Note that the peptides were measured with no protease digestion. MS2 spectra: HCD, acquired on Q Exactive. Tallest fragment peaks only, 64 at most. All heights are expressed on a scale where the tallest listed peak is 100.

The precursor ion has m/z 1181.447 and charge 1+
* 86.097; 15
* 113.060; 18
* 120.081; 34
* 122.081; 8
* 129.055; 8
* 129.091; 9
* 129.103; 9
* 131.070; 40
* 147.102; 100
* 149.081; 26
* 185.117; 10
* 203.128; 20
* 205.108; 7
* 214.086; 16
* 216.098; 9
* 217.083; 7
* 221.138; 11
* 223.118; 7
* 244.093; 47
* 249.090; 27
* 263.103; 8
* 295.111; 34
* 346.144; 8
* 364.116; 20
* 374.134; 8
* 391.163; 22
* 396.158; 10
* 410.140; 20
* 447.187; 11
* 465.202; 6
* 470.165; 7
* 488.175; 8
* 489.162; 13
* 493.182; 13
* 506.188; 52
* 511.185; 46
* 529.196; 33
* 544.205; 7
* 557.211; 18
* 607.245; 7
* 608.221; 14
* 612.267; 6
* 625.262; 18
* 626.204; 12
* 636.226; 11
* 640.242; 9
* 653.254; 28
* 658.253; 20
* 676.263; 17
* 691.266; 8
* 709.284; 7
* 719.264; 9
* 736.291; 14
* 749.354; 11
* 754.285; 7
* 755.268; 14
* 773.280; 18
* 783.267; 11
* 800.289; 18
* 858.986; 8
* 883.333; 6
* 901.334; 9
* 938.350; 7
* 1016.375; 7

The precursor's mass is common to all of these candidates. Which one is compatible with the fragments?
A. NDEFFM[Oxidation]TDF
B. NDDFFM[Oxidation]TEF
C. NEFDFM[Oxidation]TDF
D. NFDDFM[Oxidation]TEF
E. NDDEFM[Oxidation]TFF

Option C, NEFDFM[Oxidation]TDF.

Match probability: 0.99
What each peak is: 120.081 Imm-F, 216.098 a2, 244.093 b2, 263.103 y2-H2O, 364.116 internal M[Oxidation]TD, 391.163 b3, 396.158 internal FM[Oxidation]T, 410.140 internal DFM[Oxidation], 488.175 b4-H2O, 489.162 b4-NH3, 506.188 b4, 511.185 y4-H2O, 529.196 y4, 612.267 y5-CH4SO, 625.262 a5, 636.226 b5-NH3, 653.254 b5, 658.253 y5-H2O, 676.263 y5, 736.291 b6-CH4SO, 773.280 y6-H2O, 783.267 b6-NH3, 800.289 b6, 883.333 b7-H2O, 901.334 b7, 938.350 y7, 1016.375 b8